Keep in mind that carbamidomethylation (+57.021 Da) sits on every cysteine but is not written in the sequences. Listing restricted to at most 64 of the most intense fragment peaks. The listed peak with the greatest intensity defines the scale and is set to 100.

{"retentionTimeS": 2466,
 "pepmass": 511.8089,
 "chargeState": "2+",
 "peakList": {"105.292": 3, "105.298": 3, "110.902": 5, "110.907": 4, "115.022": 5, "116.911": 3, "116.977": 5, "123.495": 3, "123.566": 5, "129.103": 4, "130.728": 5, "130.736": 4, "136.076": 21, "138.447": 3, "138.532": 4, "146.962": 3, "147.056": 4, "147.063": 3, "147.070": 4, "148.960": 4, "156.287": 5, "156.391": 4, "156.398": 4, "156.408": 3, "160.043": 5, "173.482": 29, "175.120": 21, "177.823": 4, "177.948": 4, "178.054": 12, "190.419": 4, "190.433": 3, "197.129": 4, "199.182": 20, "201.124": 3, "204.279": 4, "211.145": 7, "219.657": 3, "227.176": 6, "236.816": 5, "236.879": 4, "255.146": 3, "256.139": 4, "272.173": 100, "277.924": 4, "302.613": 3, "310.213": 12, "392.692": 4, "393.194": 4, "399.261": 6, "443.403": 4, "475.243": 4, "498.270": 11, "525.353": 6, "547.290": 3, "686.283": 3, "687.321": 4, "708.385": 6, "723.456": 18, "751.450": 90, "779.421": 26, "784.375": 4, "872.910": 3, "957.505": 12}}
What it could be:
#1 LLAARPEPR (prob. 95%)
Calculated monoisotopic mass: 1021.6033 Da
Error: -0.0 ppm
Backbone bonds with an ion: 4 of 8
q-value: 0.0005
Source protein: L-glutamate gamma-semialdehyde dehydrogenase (putA, Q725V6)
Measured neutral mass: 1021.603 Da
Order not fixed by the main ion series: A3-R5, P6-E7
Fragment annotation:
175.120 → y1
199.182 → a2
227.176 → b2
255.146 → y2-NH3
272.173 → y2
498.270 → y4
525.353 → b5
708.385 → y6-NH3
723.456 → a7
751.450 → b7
779.421 → y7-NH3

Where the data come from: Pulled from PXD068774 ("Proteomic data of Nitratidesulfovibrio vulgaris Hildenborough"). Organism: Nitratidesulfovibrio vulgaris str. Hildenborough. Sample details: strain: Hildenborough DSM 644; material: whole cell pellet; treatment: no sulfamethoxazole; dose: 0 µM; medium: hydrogen, acetate, sulfate; time: day 31, late stationary phase; extract: tryptic digest of crude extract. Protease used: trypsin. Mass spectrometer Orbitrap Fusion, fragmentation HCD.